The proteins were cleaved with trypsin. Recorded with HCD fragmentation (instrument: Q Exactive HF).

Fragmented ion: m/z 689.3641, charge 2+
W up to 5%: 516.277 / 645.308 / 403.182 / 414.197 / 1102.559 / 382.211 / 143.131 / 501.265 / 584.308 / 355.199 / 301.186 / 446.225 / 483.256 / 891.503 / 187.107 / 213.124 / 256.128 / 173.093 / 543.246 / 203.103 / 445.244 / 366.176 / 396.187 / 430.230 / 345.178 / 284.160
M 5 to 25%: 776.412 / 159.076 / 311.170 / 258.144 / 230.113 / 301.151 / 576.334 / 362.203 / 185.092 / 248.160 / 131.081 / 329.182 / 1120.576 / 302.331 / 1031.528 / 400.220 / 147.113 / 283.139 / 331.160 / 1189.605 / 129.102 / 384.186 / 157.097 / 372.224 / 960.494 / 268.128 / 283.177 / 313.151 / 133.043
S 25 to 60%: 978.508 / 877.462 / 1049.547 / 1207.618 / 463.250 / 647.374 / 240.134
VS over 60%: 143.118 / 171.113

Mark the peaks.
y1 +K 147.113 | y2 +T 248.160 | y3 +N 362.203 | y4 +T 463.250 | y5 +L 576.334 | y6 +A 647.374 | y7 +E 776.412 | y8 +T 877.462 | y9 +T 978.508 | y10 +A 1049.547 | y11 +A 1120.576 | y12 +S 1207.618 | b2 +AV 171.113 | b3 +S 258.144 | b4 +A 329.182 | b5 +A 400.220 | b6 +T 501.265 | y1-H2O 129.102 | y3-NH3 345.178 | y4-H2O 445.244 | y4-NH3 446.225 | y8-H2O^2+ 430.230 | y9-H2O 960.494 | y10-H2O 1031.528 | y12-H2O 1189.605 | b3-H2O 240.134 | b4-H2O 311.170 | b5-H2O 382.211 | b6-H2O 483.256 | b7-H2O 584.308 | a2 143.118 | a4 301.186 | a5 372.224 | internal SA-CO 131.081 | internal SA 159.076 | internal AT 173.093 | internal TT-H2O 185.092 | internal VS 187.107 | internal TT 203.103 | internal SAA 230.113 | internal SAAT 331.160 | internal ATTE 403.182

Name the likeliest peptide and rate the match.
  AVSAATTEALTNTK 0.99

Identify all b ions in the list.
b2, b3, b4, b5 and b6.

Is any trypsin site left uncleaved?
It has none.

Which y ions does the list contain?
y1, y2, y3, y4, y5, y6, y7, y8, y9, y10, y11 and y12.